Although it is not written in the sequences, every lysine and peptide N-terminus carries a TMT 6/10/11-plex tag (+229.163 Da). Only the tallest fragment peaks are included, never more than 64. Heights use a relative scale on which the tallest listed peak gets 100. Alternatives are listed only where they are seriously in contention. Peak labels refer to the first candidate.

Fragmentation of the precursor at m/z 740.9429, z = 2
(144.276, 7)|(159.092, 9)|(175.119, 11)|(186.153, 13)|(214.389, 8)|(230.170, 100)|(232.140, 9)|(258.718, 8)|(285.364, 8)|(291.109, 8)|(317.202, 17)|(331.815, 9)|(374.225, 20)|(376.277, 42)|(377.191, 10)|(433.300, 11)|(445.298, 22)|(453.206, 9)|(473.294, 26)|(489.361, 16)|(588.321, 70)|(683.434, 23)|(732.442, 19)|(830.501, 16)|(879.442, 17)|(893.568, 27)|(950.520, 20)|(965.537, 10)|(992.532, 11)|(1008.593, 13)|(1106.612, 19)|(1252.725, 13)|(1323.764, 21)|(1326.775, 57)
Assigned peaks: whole tag = 230.170 | b4 = 588.321 | y1 = 376.277 | y6 = 893.568 | b3 = 473.294 | a3 = 445.298 | b2 = 374.225 | b1 = 317.202 | b7 = 879.442 | y2 = 489.361 | y7 = 1008.593 | b8 = 992.532
Candidate: SGVDFGSLLK
P(correct): 99%
Mods: only the fixed ones
Formula: C62[13C]8H115N13[15N]2O19
Mass error: +0.7 ppm

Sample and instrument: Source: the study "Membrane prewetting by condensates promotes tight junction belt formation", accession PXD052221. The sample analysed here came from Canis lupus familiaris. Experimental condition: strain: MDCK-II. Protease for the digest: trypsin. Mass spectrometer: Orbitrap Fusion Lumos.